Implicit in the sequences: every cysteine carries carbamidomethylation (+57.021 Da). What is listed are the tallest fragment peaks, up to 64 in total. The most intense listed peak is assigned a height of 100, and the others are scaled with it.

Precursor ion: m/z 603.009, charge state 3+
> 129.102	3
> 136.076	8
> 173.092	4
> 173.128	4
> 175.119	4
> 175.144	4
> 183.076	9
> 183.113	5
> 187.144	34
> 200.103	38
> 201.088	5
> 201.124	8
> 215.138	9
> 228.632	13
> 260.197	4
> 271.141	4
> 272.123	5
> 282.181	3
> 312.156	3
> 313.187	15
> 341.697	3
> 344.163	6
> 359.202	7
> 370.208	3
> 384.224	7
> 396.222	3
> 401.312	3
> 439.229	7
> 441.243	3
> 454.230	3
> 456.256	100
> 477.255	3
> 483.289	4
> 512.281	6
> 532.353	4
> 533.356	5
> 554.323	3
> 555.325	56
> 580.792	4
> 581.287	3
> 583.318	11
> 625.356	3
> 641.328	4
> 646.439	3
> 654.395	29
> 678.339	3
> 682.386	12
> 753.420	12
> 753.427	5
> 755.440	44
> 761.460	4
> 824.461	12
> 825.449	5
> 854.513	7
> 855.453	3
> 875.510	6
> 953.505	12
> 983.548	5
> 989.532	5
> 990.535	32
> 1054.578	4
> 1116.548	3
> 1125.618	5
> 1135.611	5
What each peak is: 175.119 is y1+ +R | 359.202 is y3+ +PS | 456.256 is y4+ +P | 228.632 is y4++ | 555.325 is y5+ +V | 654.395 is y6+ +V | 755.440 is y7+ +T | 854.513 is y8+ +V | 983.548 is y9+ +E | 1054.578 is y10+ +A | 1125.618 is y11+ +A | 200.103 is b2+ +AQ | 313.187 is b3+ +I | 384.224 is b4+ +A | 512.281 is b5+ +Q | 583.318 is b6+ +A | 682.386 is b7+ +V | 753.427 is b8+ +A | 824.461 is b9+ +A | 953.505 is b10+ +E | 439.229 is y4-NH3+ | 183.076 is b2-NH3+ | 1135.611 is b12-H2O+ | 173.092 is int(AE-CO) | 173.128 is int(VT-CO) | 183.113 is int(VT-H2O) | 201.088 is int(AE) | 201.124 is int(VT) | 271.141 is int(AQA) | 272.123 is int(AAE) | 370.208 is int(AQAV) | 441.243 is int(QIAQ)
Likeliest peptide: AQIAQAVAAEVTVVPPSR
Probability: 99%
Matched intensity: 70% | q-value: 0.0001 | Measured neutral mass: 1806.005 Da

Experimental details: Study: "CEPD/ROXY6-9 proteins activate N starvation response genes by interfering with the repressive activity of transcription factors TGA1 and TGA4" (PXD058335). The material is from Arabidopsis thaliana. Roots labeled with 150 µM biotin for 1 h; streptavidin bead enrichment of biotinylated proteins, SDS-PAGE in-gel trypsin digest, C18 StageTip cleanup; nanoLC-MS/MS on Q Exactive HF, DDA top10 HCD. Sample conditions: strain: Col-0; material: root; treatment: biotin 150 µM, 1 h; extract: streptavidin pull-down of biotinylated proteins. Cleavage enzyme: trypsin. Acquisition was done on Q Exactive HF. Peaks come from MaxQuant's processed lists, in which most multiply charged fragments are given as 1+.